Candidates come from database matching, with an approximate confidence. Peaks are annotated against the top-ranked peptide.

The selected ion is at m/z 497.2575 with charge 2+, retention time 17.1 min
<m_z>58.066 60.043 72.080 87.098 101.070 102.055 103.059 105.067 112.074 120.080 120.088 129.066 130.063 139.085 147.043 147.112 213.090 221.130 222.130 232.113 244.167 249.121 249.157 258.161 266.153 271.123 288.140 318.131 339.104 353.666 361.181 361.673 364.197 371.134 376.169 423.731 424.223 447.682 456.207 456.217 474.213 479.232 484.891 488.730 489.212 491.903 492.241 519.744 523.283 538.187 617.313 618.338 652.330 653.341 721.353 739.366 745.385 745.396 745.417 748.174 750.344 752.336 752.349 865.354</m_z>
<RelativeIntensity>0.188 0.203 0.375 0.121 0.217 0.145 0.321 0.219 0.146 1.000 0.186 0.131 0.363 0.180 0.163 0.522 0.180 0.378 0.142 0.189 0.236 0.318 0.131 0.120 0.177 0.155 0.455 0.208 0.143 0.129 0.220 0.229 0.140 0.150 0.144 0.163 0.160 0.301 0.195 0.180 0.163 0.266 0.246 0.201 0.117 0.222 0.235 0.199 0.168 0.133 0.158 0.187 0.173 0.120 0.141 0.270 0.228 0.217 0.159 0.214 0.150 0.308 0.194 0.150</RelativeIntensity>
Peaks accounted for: -
Candidates, best first: unassigned

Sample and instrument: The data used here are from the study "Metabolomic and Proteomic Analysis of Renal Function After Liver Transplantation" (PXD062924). Sample species: Homo sapiens. Conditions of this sample: run type: pooled QC; method: iterative MS/MS, 8 µl injection, HSA/immunoglobulin depleted. Digestion of the proteins employed trypsin. Which fragmentation method? CID.